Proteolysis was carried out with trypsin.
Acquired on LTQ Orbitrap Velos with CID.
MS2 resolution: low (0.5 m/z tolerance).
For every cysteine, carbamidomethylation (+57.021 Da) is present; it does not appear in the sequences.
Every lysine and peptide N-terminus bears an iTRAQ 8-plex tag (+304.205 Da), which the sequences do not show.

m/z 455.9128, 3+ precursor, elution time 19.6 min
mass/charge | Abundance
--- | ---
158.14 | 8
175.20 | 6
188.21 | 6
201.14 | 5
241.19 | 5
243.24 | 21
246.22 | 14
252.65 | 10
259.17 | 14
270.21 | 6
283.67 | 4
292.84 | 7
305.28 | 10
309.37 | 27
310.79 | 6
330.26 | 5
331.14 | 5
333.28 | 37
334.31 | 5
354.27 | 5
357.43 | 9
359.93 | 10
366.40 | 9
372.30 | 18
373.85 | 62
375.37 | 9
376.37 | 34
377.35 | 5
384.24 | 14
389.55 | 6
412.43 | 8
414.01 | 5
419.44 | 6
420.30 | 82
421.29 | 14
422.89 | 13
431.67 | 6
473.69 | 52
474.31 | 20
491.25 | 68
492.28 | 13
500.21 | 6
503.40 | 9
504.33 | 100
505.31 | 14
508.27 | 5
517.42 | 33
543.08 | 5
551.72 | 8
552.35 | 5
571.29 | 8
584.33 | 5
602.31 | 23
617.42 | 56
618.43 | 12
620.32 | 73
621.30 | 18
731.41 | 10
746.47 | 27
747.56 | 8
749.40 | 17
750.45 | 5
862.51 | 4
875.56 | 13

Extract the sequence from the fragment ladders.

With m/z 455.9128 and charge 3+, the precursor has a neutral mass of 1364.717 Da.

Stepping through the y ions from the C-terminus, beginning from water plus a proton (19.018):
y1 175.20: +156.18 = R
y2 246.22: +71.02 = A
y3 333.28: +87.06 = S
y4 420.30: +87.02 = S
y5 491.25: +70.95 = A
y6 620.32: +129.07 = E
y7 749.40: +129.08 = E
y8 862.51: +113.11 = L/I
Step from the last y ion to MH+: 503.21 = possibly A + Q, after taking off the terminal +304.21 (order not shown)

b series read N-terminus first; origin at a proton (1.007):
b1 376.37: +375.36 = A with the terminal +304.21
b2 504.33: +127.96 = Q
b3 617.42: +113.09 = L/I
b4 746.47: +129.05 = E
b5 875.56: +129.09 = E

AQLEEASSAR is the matched peptide, and its calculated mass is 1364.720 Da. The steps do not tell L from I, so the letters chosen there are not shown by the ladders.

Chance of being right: 99%
Assignments: 504.33 -> b2, 420.30 -> y4, 620.32 -> y6, 491.25 -> y5, 373.85 -> b4^2, 617.42 -> b3, 473.69 -> b6^2, 333.28 -> y3, 376.37 -> b1, 517.42 -> b7^2, 309.37 -> b3^2, 746.47 -> b4, 602.31 -> y6-H2O, 621.30 -> y6 M+1, 749.40 -> y7, 505.31 -> b2 M+1, 246.22 -> y2, 421.29 -> y4 M+1, 422.89 -> y8-H2O^2, 875.56 -> b5, 492.28 -> y5 M+1, 618.43 -> b3 M+1, 731.41 -> y7-H2O, 375.37 -> y7^2, 366.40 -> y7-H2O^2, 747.56 -> b4 M+1, 158.14 -> y1-NH3, 431.67 -> y8^2, 310.79 -> y6^2, 175.20 -> y1, 750.45 -> y7 M+1, 377.35 -> b1 M+1, 862.51 -> y8